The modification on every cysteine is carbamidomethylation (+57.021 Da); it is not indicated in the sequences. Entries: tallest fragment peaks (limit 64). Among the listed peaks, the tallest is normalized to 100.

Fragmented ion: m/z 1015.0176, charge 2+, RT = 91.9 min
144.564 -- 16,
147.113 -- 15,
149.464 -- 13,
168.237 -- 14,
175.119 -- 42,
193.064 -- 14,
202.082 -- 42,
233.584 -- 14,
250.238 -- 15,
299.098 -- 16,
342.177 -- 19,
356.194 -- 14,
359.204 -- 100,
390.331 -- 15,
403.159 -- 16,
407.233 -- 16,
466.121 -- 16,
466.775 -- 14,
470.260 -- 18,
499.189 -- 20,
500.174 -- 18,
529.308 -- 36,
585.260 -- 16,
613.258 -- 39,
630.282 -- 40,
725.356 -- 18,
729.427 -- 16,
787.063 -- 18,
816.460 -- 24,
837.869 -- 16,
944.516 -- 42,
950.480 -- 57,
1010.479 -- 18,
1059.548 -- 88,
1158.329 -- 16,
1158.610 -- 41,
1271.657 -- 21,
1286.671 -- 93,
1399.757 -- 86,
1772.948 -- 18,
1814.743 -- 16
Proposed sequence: NSNSNIIQVDQSSLGLPSR
Assignment confidence: confident
Residues whose order the peaks leave open: N1-S2, N3-S4, N5-I6, S13-L14, G15-L16, P17-S18
Peak labels:
144.564 -- 16 unassigned,
147.113 -- 15 unassigned,
149.464 -- 13 unassigned,
168.237 -- 14 unassigned,
175.119 -- 42 y1,
193.064 -- 14 unassigned,
202.082 -- 42 b2,
233.584 -- 14 unassigned,
250.238 -- 15 unassigned,
299.098 -- 16 b3-NH3,
342.177 -- 19 y3-NH3,
356.194 -- 14 unassigned,
359.204 -- 100 y3,
390.331 -- 15 unassigned,
403.159 -- 16 b4,
407.233 -- 16 unassigned,
466.121 -- 16 unassigned,
466.775 -- 14 unassigned,
470.260 -- 18 unassigned,
499.189 -- 20 b5-H2O,
500.174 -- 18 b5-NH3,
529.308 -- 36 y5,
585.260 -- 16 unassigned,
613.258 -- 39 b6-NH3,
630.282 -- 40 b6,
725.356 -- 18 b7-H2O,
729.427 -- 16 y7,
787.063 -- 18 unassigned,
816.460 -- 24 y8,
837.869 -- 16 unassigned,
944.516 -- 42 y9,
950.480 -- 57 unassigned,
1010.479 -- 18 unassigned,
1059.548 -- 88 y10,
1158.329 -- 16 unassigned,
1158.610 -- 41 y11,
1271.657 -- 21 unassigned,
1286.671 -- 93 y12,
1399.757 -- 86 y13,
1772.948 -- 18 unassigned,
1814.743 -- 16 unassigned

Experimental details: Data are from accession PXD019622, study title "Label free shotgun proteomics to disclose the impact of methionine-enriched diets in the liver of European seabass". Organism of origin: Dicentrarchus labrax. Recorded for this sample: material: liver; time: 85 days of feeding. The digesting enzyme was trypsin. Acquired on Q Exactive.